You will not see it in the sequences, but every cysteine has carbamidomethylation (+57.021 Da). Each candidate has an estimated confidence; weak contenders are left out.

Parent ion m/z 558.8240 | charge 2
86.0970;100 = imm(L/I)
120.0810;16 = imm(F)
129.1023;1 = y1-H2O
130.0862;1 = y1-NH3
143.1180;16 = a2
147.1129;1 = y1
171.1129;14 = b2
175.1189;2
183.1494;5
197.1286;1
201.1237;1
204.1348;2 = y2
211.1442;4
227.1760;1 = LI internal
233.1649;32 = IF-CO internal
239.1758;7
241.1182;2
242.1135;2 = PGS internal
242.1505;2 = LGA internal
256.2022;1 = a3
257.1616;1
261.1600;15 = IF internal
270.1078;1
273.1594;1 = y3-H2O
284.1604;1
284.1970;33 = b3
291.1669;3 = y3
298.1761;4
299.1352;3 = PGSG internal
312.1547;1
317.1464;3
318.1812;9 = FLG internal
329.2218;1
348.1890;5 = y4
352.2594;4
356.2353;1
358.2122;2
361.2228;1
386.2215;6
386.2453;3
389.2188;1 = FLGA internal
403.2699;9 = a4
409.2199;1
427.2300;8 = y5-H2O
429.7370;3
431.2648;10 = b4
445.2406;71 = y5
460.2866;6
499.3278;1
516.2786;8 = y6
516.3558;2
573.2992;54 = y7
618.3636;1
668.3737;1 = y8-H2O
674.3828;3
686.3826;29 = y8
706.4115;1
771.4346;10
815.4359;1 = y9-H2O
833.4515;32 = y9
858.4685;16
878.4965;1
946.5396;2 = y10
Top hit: GLIFLGAPGSGK
Confidence in the match: 99%
Mods: none | Chemical formula: C52H85N13O14 | Error: -0.4 ppm | Explained intensity: 83% | Bond coverage: 10 of 11 | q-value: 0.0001 | Source protein: Adenylate kinase 1 (adk1, P73302) | Protein's organism: Synechocystis sp.

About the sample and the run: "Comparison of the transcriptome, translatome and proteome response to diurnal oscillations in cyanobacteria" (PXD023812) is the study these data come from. Sample from Synechocystis sp. PCC 6803 substr. GT-I. Sample conditions: strain: PCC 6803 substrain GT-I; material: cells; medium: BG-11; setting: turbidostat photobioreactor, artificial day-night light regime, 7% CO2. Proteins were digested with trypsin. The mass spectrometer used was Q Exactive HF, with HCD as the fragmentation method.